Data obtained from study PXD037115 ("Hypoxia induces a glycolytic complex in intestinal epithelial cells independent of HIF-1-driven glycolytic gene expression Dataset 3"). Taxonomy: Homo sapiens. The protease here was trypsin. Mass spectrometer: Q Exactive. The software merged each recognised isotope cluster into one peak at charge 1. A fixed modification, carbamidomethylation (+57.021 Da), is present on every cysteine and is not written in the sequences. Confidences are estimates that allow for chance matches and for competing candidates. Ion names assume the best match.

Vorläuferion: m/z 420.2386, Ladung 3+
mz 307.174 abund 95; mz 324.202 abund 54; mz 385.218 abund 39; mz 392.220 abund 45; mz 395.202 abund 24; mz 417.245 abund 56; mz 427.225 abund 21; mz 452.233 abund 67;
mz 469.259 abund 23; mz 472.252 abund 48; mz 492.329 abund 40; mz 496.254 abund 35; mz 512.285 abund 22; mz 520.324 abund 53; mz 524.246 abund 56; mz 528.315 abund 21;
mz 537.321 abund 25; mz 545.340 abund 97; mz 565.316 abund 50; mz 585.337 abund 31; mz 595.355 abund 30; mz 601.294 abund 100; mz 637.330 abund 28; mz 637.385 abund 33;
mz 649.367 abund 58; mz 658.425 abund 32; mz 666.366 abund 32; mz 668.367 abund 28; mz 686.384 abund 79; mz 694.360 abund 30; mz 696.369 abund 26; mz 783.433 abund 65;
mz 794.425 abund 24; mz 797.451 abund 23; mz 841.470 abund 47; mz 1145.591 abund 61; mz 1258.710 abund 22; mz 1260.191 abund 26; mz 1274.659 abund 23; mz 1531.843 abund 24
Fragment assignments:
385.218 b3
417.245 y3
472.252 b4
528.315 y4-NH3
545.340 y4
601.294 b5
658.425 y5
696.369 b6-H2O
1258.710 prec
Rank 1: RLDSELKELR - confident, 99%
Theoretical neutral mass: 1257.7041 Da | Matched intensity: 26% | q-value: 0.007 | Species: Homo sapiens | Order not shown by the fragments: R1-D3, E8-R10